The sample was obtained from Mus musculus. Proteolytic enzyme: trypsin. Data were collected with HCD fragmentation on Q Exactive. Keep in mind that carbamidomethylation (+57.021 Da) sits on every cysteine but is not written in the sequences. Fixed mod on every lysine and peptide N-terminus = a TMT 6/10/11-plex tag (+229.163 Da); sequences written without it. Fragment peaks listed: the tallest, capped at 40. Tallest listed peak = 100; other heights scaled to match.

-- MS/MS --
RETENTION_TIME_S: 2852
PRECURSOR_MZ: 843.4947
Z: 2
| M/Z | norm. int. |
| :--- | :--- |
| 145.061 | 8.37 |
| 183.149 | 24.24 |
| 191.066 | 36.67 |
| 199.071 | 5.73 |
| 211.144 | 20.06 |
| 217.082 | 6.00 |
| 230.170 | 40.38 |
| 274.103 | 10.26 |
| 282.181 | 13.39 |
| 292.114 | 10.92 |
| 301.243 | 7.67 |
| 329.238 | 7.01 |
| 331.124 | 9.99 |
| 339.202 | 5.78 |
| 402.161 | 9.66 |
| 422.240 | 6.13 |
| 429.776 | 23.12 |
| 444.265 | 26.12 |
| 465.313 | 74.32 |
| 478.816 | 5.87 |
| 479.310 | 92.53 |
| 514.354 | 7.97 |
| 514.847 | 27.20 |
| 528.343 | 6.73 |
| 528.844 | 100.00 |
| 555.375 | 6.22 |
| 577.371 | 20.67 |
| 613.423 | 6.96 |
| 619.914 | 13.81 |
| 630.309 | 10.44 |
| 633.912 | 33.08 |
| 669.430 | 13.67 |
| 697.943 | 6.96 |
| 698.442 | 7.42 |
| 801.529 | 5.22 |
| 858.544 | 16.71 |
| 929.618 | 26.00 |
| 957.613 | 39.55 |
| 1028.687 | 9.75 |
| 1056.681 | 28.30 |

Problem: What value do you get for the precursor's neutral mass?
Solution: Result 1684.975 Da; calc: (m/z − 1.00728) × 2.

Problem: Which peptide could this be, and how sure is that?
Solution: VDKGVVPLAGTDG (0.99)

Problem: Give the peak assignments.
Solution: 191.066 = y2, 292.114 = y3, 630.309 = y7, 329.238 = b1, 444.265 = b2, 801.529 = b3, 858.544 = b4, 957.613 = b5, 1056.681 = b6, 528.844 = b6^2+, 577.371 = b7^2+, 633.912 = b8^2+, 669.430 = b9^2+, 697.943 = b10^2+, 274.103 = y3-H2O, 331.124 = y4-H2O, 402.161 = y5-H2O, 301.243 = a1, 929.618 = a5, 1028.687 = a6, 183.149 = internal PL-CO, 199.071 = internal TD-H2O, 211.144 = internal PL, 217.082 = internal TD, 282.181 = internal PLA, 339.202 = internal PLAG, 514.354 = internal KGV, 613.423 = internal KGVV, 230.170 = cleaved tag, 698.442 = b10^2+ iso1

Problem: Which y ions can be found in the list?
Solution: y2, y3 and y7.

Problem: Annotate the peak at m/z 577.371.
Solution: At m/z 577.371: b7^2+, corresponding to the first 7 residues (VDKGVVP), charge 2+.

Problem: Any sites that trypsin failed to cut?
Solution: Yes, 1; the enzyme did not cut after K3.

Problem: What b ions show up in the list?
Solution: b1, b2, b3, b4, b5, b6, b7, b8, b9 and b10.